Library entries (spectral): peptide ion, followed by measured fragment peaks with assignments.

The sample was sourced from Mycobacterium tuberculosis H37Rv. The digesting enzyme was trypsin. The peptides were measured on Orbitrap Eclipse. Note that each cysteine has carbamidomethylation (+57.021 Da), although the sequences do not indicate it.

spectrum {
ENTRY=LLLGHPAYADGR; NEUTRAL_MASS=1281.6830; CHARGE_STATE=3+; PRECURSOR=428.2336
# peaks
110.071 / 327 imm H
119.049 / 257
120.081 / 342
127.086 / 55
129.102 / 66
136.075 / 164 imm Y
141.102 / 91
143.082 / 66
143.118 / 66
149.044 / 177
157.133 / 110
158.092 / 65 y1-NH3
167.092 / 100
169.097 / 115
175.119 / 342 y1
181.097 / 57
185.128 / 81
185.165 / 97
186.123 / 182
195.087 / 97
199.180 / 289 a2
204.080 / 204
227.176 / 59 b2
232.075 / 114
232.140 / 350 y2
245.095 / 57
249.134 / 96
255.145 / 122
272.172 / 63
303.178 / 65
308.172 / 220 internal LGH
320.102 / 71
330.191 / 78
341.018 / 579
345.160 / 75
359.029 / 708
375.182 / 76 y7²⁺
396.740 / 73
399.210 / 137
412.199 / 62
416.262 / 79
472.289 / 87
487.299 / 87
488.301 / 120
512.295 / 217
513.308 / 89
571.357 / 61
581.268 / 102 y5
612.384 / 206
625.378 / 305
643.391 / 91
645.359 / 103
651.365 / 132
652.309 / 57 y6
672.404 / 382
683.456 / 88
684.459 / 149
695.420 / 131
707.386 / 88
708.386 / 356
709.353 / 176
725.431 / 69
743.441 / 730
749.358 / 999 y7
}
Assignment confidence: 0.99

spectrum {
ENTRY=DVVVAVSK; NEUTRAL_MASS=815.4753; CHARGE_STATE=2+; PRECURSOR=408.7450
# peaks
115.087 / 187
127.087 / 112
129.102 / 256 y1-H2O
131.118 / 102
136.076 / 136
142.087 / 97
143.082 / 108
143.118 / 180
147.113 / 81 y1
158.093 / 94
171.113 / 97
171.149 / 107
173.129 / 787
175.119 / 477
186.124 / 190
187.108 / 965 a2
192.981 / 73
197.129 / 71
199.145 / 114
201.124 / 217
210.991 / 56
212.104 / 58
215.103 / 157 b2
216.135 / 59 y2-H2O
229.002 / 239
229.120 / 76
234.145 / 295 y2
242.150 / 63
249.161 / 114
253.017 / 59
261.088 / 68
270.182 / 255
271.028 / 401
271.178 / 145
288.204 / 67
309.191 / 142
324.696 / 70
330.192 / 139
333.189 / 154
345.188 / 77
345.227 / 60
351.702 / 65
359.700 / 105
365.734 / 100
375.235 / 70
390.260 / 71
404.252 / 228 y4
432.258 / 507
446.273 / 721
458.310 / 167
473.284 / 97
503.320 / 182 y5
541.347 / 84
557.307 / 160
560.350 / 86
574.331 / 374
575.319 / 879
602.388 / 242 y6
617.374 / 999
661.390 / 75
674.384 / 461
685.365 / 105
702.385 / 63
745.426 / 72
}
Assignment confidence: 0.99

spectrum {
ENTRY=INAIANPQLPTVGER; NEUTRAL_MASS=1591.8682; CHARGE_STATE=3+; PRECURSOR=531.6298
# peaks
115.087 / 72
120.081 / 81
136.076 / 53
143.118 / 404
147.113 / 48
157.134 / 167
171.113 / 167
173.129 / 999
175.119 / 202 y1
201.124 / 220
202.082 / 45
219.138 / 56
226.119 / 191
228.134 / 96 b2
242.150 / 71
299.172 / 133 b3
300.158 / 48
329.680 / 153 y6²⁺
330.192 / 88
339.205 / 45 internal PQL
347.230 / 60
347.699 / 93
361.184 / 48 y3
370.209 / 61 internal NAIA
375.201 / 73
432.257 / 55
443.280 / 60
460.253 / 83 y4
484.252 / 73
490.230 / 79
498.779 / 45 y9²⁺
514.271 / 48
522.268 / 59
543.323 / 61
548.251 / 63
561.303 / 124 y5
580.307 / 56 b6-NH3
588.371 / 68
589.375 / 109
591.275 / 180
592.277 / 232
595.234 / 82
597.333 / 98 b6
616.364 / 119
632.370 / 57
658.353 / 897 y6
660.408 / 102
704.357 / 86
705.362 / 211
746.444 / 73
747.444 / 194
771.436 / 189 y7
772.430 / 54
813.423 / 53
819.385 / 97
820.388 / 262
843.461 / 89
844.459 / 169
860.483 / 172
861.486 / 769
877.431 / 157
878.422 / 53
890.420 / 96
891.422 / 504
}
Assignment confidence: 0.99